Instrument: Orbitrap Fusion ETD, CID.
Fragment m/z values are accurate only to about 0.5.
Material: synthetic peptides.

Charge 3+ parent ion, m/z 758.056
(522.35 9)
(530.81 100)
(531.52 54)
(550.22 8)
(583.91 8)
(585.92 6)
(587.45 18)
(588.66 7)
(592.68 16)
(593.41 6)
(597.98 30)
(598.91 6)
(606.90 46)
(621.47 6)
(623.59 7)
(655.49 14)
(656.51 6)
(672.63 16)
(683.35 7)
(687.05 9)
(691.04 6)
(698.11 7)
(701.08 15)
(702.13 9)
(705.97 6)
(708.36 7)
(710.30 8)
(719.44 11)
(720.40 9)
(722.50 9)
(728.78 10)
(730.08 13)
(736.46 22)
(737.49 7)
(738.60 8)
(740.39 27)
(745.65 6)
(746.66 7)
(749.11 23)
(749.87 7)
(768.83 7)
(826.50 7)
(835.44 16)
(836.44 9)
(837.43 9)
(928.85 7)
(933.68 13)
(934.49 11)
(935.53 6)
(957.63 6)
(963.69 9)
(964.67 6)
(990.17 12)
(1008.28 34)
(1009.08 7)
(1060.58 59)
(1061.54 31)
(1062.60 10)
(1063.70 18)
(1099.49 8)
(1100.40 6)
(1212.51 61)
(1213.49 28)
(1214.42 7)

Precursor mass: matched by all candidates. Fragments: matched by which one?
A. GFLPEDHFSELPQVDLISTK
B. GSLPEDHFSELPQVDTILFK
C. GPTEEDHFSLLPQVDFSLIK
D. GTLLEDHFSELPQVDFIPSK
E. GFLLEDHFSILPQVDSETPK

Answer: B (GSLPEDHFSELPQVDTILFK). Tally of matched b and y ions: 4 for A, 21 for B, 4 for C, 4 for D and 3 for E.

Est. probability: 0.99
Fragment ions:
y9^2+ 530.81
b10^2+ 550.22
y10^2+ 587.45
b11-18^2+ 597.98
b11^2+ 606.90
y5 621.47
b12^2+ 655.49
y17^3+ 672.63
b13^2+ 719.44
y6 736.46
y6 iso1 737.49
b15^2+ 826.50
y7 835.44
y7 iso1 836.44
b17^2+ 933.68
b18^2+ 990.17
y17^2+ 1008.28
y9 1060.58
y9 iso1 1061.54
b19^2+ 1063.70
b10 1099.49
b10 iso1 1100.40
b11 1212.51
b11 iso1 1213.49